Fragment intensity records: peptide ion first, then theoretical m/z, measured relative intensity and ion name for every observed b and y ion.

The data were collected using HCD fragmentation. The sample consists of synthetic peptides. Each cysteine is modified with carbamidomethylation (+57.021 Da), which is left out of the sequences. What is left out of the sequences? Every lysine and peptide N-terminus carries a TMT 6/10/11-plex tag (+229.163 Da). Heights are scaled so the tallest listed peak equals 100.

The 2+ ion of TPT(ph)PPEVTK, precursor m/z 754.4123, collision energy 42
331.218 100 b_1+
376.276 36 y_1+
401.747 7 y_5++
428.271 2 b_2+
450.274 22 y_6++
477.323 45 y_2+
576.392 27 y_3+
705.434 20 y_4+
802.487 56 y_5+
899.540 68 y_6+

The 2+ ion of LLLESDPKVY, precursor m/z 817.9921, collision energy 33
343.254 38 b_1+
456.338 29 b_2+
569.422 16 b_3+
638.407 3 y_3+
677.921 16 b_8++
698.465 14 b_4+
727.455 14 b_9++
735.460 100 y_4+
785.497 4 b_5+
850.487 3 y_5+
900.524 57 b_6+
937.519 6 y_6+
1066.562 6 y_7+
1292.730 8 y_9+

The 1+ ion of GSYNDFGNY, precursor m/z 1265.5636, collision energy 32
287.192 7 b_1+
374.224 13 b_2+
537.287 13 b_3+
651.330 17 b_4+
766.357 100 b_5+
913.425 16 b_6+
970.447 13 b_7+
1084.490 17 b_8+

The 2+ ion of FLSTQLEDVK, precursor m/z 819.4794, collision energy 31
376.276 39 y_1+
377.239 44 b_1+
475.344 100 y_2+
490.323 34 b_2+
577.355 23 b_3+
590.371 19 y_3+
678.402 15 b_4+
719.414 19 y_4+
806.461 21 b_5+
832.498 19 y_5+
919.545 11 b_6+
960.556 10 y_6+
1048.588 11 b_7+
1061.604 9 y_7+
1148.636 20 y_8+
1163.615 32 b_8+
1261.720 14 y_9+

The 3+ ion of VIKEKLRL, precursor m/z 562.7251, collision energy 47
288.203 25 y_2+
329.239 100 b_1+
379.776 8 y_4++
400.294 6 b_3++
401.287 8 y_3+
442.323 34 b_2+
464.815 14 b_4++
622.926 21 y_6++
643.444 10 b_5++
679.468 24 y_7++
758.545 15 y_4+
887.588 6 y_5+
928.623 6 b_4+

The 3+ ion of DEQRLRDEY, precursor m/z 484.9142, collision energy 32
182.081 21 y_1+
345.197 46 b_1+
379.703 12 b_4++
436.245 3 b_5++
474.240 81 b_2+
490.251 100 y_7++
554.773 38 y_8++
571.809 4 b_7++
582.252 6 y_4+
602.298 7 b_3+
636.331 3 b_8++
695.336 16 y_5+

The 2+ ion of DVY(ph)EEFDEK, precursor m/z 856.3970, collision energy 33
345.197 61 b_1+
376.276 38 y_1+
444.266 24 b_2+
505.318 100 y_2+
620.345 18 y_3+
687.295 14 b_3+
767.414 21 y_4+
896.456 16 y_5+
945.380 23 b_5+
1025.499 8 y_6+
1092.449 9 b_6+
1207.476 54 b_7+
1268.529 11 y_7+
1336.518 14 b_8+
1367.597 15 y_8+

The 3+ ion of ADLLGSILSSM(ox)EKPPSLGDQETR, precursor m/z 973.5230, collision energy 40
175.119 27 y_1+
276.167 38 y_2+
301.207 18 b_1+
405.209 4 y_3+
416.234 100 b_2+
529.318 53 b_3+
533.268 69 y_4+
550.273 7 y_10++
642.402 38 b_4+
648.295 2 y_5+
699.424 26 b_5+
705.316 9 y_6+
728.901 15 y_11++
786.456 51 b_6+
793.423 5 y_12++
818.400 8 y_7+
899.540 27 b_7+
905.432 9 y_8+
910.516 4 b_13++
1002.485 26 y_9+
1012.624 21 b_8+
1099.538 98 y_10+
1186.688 5 b_10+
1456.796 5 y_11+
1585.838 3 y_12+

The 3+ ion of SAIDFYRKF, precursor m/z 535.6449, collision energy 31
317.202 2 b_1+
388.239 4 b_2+
421.758 4 y_4++
495.292 100 y_5++
501.323 5 b_3+
523.344 11 y_2+
541.795 5 b_7++
609.348 1 y_7++
616.350 65 b_4+
644.866 3 y_8++
763.419 8 b_5+
926.482 1 b_6+

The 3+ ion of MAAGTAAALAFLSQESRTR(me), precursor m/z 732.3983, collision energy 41
189.135 39 y_1+
223.645 1 y_3++
267.161 17 y_4++
290.182 9 y_2+
331.683 3 y_5++
361.211 30 b_1+
395.712 3 y_6++
432.248 25 b_2+
439.228 6 y_7++
446.283 2 y_3+
495.770 7 y_8++
503.285 16 b_3+
533.315 9 y_4+
560.306 14 b_4+
569.304 8 y_9++
604.823 8 y_10++
661.354 35 b_5+
662.358 12 y_5+
696.883 3 y_12++
732.391 100 b_6+
767.920 3 y_14++
790.417 3 y_6+
803.428 53 b_7+
846.955 8 y_16++
874.465 65 b_8+
877.449 11 y_7+
882.474 8 y_17++
917.992 11 y_18++
953.506 1 b_17++
987.549 12 b_9+
990.533 7 y_8+
1058.587 8 b_10+
1137.601 4 y_9+
1208.638 5 y_10+
1321.722 2 y_11+
1392.759 2 y_12+

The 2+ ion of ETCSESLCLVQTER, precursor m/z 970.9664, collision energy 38
175.119 100 y_1+
304.162 15 y_2+
359.213 80 b_1+
405.209 16 y_3+
460.260 27 b_2+
533.268 15 y_4+
620.291 17 b_3+
632.336 12 y_5+
707.323 13 b_4+
745.420 9 y_6+
836.366 22 b_5+
923.398 22 b_6+
1036.482 14 b_7+
1196.512 9 b_8+
1234.610 3 y_10+
1309.597 3 b_9+
1321.642 4 y_11+
1408.665 1 b_10+
1481.672 2 y_12+
1582.720 2 y_13+